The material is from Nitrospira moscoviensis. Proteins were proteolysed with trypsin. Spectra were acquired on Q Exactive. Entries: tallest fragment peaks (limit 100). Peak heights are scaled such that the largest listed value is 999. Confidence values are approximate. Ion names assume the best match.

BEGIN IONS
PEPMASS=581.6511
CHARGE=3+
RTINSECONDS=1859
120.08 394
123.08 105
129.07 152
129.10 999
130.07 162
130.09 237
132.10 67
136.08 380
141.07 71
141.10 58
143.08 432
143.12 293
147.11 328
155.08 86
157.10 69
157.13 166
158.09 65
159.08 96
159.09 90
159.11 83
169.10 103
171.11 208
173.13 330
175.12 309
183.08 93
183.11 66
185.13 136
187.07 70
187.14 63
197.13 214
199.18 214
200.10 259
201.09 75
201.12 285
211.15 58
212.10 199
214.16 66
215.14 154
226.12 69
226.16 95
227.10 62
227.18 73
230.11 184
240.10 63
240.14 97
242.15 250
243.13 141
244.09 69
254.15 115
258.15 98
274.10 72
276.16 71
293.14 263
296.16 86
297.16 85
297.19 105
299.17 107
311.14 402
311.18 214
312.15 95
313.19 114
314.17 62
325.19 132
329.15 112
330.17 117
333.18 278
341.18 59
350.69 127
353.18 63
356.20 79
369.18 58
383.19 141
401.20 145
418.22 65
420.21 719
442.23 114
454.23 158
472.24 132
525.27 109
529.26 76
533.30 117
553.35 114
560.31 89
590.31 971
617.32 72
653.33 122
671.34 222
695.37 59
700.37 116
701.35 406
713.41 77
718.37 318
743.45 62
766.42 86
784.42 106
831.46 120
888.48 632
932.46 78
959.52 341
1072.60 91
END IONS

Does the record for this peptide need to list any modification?
None.

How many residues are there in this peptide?
18 residues in total.

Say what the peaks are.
{"147.11": "y1 +K", "276.16": "y2 +E", "333.18": "y3 +G", "420.21": "y4 +S", "533.30": "y5 +I", "590.31": "y6 +G", "718.37": "y7 +Q", "831.46": "y8 +L", "888.48": "y9 +G", "959.52": "y10 +A", "1072.60": "y11 +L", "143.08": "b2 +AA", "230.11": "b3 +S", "472.24": "b5 +LE", "671.34": "b7 +AQ", "784.42": "b8 +L", "129.10": "y1-H2O", "130.09": "y1-NH3", "258.15": "y2-H2O", "700.37": "y7-H2O", "701.35": "y7-NH3", "350.69": "y7-H2O^2", "212.10": "b3-H2O", "325.19": "b4-H2O", "454.23": "b5-H2O", "525.27": "b6-H2O", "653.33": "b7-H2O", "766.42": "b8-H2O", "129.07": "int. AG", "141.07": "int. AS-H2O", "143.12": "int. GL-CO", "157.13": "int. LA-CO", "159.08": "int. AS", "171.11": "int. GL", "173.13": "int. SL-CO", "183.08": "int. EA-H2O", "183.11": "int. SL-H2O", "185.13": "int. LA", "187.07": "int. GE", "200.10": "int. AQ", "201.09": "int. EA", "201.12": "int. SL", "214.16": "int. QL-CO", "215.14": "int. LE-CO", "242.15": "int. QL", "243.13": "int. LE", "274.10": "int. SGE", "296.16": "int. LEA-H2O", "299.17": "int. GLQ", "312.15": "int. SLE-H2O", "313.19": "int. AQL", "314.17": "int. LEA", "329.15": "int. EAQ", "330.17": "int. SLE", "356.20": "int. GLQG", "401.20": "int. ASLE", "442.23": "int. LEAQ"}

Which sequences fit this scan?
- AASLEAQLAGLQGISGEK	99%

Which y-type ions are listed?
y1, y2, y3, y4, y5, y6, y7, y8, y9, y10 and y11.

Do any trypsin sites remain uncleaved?
It has none.